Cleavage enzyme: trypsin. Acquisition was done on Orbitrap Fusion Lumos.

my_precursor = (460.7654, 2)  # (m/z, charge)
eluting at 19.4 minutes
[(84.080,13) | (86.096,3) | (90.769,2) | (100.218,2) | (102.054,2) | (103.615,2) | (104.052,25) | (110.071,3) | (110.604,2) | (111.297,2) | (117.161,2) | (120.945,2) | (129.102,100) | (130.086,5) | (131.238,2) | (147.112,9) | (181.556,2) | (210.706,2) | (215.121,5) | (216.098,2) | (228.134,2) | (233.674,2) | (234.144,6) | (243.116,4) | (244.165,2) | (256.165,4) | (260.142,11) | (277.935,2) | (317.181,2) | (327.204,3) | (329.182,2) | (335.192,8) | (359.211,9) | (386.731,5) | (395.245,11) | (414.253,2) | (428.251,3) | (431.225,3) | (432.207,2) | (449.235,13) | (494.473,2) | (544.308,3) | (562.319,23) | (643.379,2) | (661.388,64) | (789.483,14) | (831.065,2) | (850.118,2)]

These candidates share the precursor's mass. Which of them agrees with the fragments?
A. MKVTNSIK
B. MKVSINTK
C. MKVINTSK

MKVINTSK, listed as C.

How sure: firm
Labelled peaks: 84.080 (K-NH3 immonium), 86.096 (L/I immonium), 104.052 (M immonium), 129.102 (y1-H2O), 130.086 (y1-NH3), 147.112 (y1), 216.098 (internal NT), 228.134 (internal IN), 234.144 (y2), 243.116 (b2-NH3), 260.142 (b2), 317.181 (y3-H2O), 327.204 (internal VIN), 329.182 (internal INT), 335.192 (y3), 359.211 (b3), 386.731 (y7-NH3²⁺), 395.245 (y7²⁺), 428.251 (internal VINT), 431.225 (y4-H2O), 432.207 (y4-NH3), 449.235 (y4), 544.308 (y5-H2O), 562.319 (y5), 643.379 (y6-H2O), 661.388 (y6), 789.483 (y7)